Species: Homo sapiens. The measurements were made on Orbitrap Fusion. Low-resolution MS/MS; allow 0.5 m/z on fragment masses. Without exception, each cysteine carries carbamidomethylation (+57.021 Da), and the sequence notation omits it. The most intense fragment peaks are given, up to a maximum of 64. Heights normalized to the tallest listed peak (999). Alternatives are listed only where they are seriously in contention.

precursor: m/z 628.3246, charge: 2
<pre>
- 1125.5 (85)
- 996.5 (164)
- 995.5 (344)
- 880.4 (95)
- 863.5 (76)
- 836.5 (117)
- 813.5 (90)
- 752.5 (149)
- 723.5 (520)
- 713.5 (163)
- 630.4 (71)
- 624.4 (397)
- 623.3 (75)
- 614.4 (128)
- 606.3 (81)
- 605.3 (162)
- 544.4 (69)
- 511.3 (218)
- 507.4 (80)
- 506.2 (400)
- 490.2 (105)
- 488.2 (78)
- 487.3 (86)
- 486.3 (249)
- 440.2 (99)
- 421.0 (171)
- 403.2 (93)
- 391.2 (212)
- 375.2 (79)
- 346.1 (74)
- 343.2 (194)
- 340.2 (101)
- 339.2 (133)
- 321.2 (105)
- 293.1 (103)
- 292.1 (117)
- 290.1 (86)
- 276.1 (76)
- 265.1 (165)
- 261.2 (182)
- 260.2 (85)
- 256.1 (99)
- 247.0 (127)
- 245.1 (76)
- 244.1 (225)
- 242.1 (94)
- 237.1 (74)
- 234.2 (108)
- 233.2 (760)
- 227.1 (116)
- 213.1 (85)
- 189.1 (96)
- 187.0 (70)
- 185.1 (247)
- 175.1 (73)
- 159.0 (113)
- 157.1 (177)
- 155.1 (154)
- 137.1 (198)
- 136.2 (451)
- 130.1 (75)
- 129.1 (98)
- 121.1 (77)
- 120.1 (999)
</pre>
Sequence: FIDQFVYSTK[+8.0142]
Conf.: 99%
Modified residues: a heavy SILAC label on K10 | Formula: C54[13C]6H86N10[15N]2O17 | Calculated monoisotopic mass: 1254.6376 Da | Precursor mass error: -2.3 ppm | Share of listed intensity explained: 35% | Species: Homo sapiens | Order taken from the database: F1-I2
Assigned peaks: a2 at 233.2, Y immonium at 136.2, y4 at 506.2, y8 at 995.5, b4-H2O at 486.3, y3 at 343.2, b2 at 261.2, y8 iso1 at 996.5, y5 at 605.3, y1 at 155.1, y6 at 752.5, y2 at 256.1, y7 at 880.4, y5 iso1 at 606.3, y4 iso1 at 507.4, y7-NH3 at 863.5, a5 at 623.3